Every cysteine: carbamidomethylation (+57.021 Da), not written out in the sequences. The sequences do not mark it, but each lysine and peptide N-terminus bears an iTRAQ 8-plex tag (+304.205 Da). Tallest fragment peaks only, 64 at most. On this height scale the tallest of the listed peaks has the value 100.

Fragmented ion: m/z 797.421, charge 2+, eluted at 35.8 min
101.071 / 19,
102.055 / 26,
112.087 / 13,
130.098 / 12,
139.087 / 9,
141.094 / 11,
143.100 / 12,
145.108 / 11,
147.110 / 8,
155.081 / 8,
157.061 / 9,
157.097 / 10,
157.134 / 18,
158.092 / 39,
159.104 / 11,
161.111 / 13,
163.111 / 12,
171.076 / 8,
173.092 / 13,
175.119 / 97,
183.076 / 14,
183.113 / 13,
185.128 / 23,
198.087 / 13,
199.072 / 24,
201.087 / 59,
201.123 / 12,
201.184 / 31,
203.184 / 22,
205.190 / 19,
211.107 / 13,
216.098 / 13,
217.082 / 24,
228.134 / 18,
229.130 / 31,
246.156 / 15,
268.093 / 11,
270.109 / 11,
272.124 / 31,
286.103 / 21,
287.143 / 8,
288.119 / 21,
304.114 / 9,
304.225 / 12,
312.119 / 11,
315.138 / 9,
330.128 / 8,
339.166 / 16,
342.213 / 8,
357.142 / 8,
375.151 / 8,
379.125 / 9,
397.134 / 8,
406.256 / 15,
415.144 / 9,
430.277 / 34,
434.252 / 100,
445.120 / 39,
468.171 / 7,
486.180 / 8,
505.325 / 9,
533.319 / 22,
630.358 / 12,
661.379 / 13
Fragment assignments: y1 175.12 | y2 246.16 | y4 430.28 | y6 630.36 | b1 434.25 | b2 533.32 | b3 661.38 | y1-NH3 158.09 | y2-NH3 229.13 | y3-NH3 342.21 | a1 406.26 | a2 505.33 | int. SEA-H2O 270.11 | int. AEA 272.12 | int. SSE-H2O 286.10 | int. SEA 288.12 | int. SSE 304.11 | int. EAE-H2O 312.12 | int. EAE 330.13 | int. SSEA 375.15 | imm(Q) 101.07 | imm(E) 102.06 | imm(R-NH3) 112.09
Best match: EVQSSEAEALAR (confidence 99%)
Formula: C59[13C]7H112N19[15N]O25; Monoisotopic mass: 1592.8313 Da; Matched intensity: 49%; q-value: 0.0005; Protein: DIRAS family GTPase 2 (Diras2, A0A8I5ZKR8); Measured neutral mass: 1592.827 Da; Residues whose order the peaks leave open: S4-E6, A7-E8, A9-L10

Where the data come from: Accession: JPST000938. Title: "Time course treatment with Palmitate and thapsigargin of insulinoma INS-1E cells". This sample is of Rattus rattus origin. Sample details: material: INS-1E insulinoma cells; strain: INS-1E. Proteins were subjected to digestion with trypsin. Fragment spectra were generated by HCD and measured on LTQ Orbitrap Velos.